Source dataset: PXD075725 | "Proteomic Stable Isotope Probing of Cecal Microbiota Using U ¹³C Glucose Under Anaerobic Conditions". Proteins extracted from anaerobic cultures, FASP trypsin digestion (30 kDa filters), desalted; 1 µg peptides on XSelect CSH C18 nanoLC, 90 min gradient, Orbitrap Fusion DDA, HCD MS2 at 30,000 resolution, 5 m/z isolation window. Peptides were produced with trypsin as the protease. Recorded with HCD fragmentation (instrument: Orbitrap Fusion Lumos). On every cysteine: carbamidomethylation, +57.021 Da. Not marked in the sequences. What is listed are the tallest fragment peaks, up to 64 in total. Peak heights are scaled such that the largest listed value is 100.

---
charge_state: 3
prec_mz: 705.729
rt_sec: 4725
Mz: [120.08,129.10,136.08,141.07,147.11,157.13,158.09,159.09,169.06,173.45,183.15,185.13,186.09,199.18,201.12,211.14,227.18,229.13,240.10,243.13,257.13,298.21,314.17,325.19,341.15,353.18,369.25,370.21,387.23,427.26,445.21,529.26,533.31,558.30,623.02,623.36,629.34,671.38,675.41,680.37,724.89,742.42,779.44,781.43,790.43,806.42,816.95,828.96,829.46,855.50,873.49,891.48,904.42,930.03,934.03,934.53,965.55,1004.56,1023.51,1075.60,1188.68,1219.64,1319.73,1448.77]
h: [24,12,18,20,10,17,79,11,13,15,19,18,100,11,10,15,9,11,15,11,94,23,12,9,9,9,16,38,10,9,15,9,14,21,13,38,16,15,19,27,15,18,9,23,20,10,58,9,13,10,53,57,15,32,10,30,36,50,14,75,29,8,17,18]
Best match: NAALLAIEMLAITDASLKEK, probability 99%
PTMs: none
Formula: C93H163N23O30S
Calculated monoisotopic mass: 2114.1657 Da
Share of listed intensity explained: 70%
Precursor neutral mass: 2114.165 Da
Annotation: 129.10 (y1-18); 147.11 (y1); 157.13 (AL-28 internal); 158.09 (a2); 169.06 (b2-17); 185.13 (AL internal); 186.09 (b2); 199.18 (LL-28 internal); 201.12 (SL internal); 227.18 (LL internal); 229.13 (a3); 240.10 (b3-17); 243.13 (IE internal); 257.13 (b3); 298.21 (ALL internal); 314.17 (AIE internal); 353.18 (b4-17); 369.25 (AALL internal); 370.21 (b4); 387.23 (y3-17); 427.26 (LAIE internal); 445.21 (AIEM internal); 675.41 (y6); 724.89 (y13(2+)); 781.43 (y14(2+)); 790.43 (y7); 816.95 (y15(2+)); 873.49 (y16(2+)); 891.48 (y8); 930.03 (y17(2+)); 965.55 (y18(2+)); 1004.56 (y9); 1075.60 (y10); 1188.68 (y11); 1319.73 (y12); 1448.77 (y13)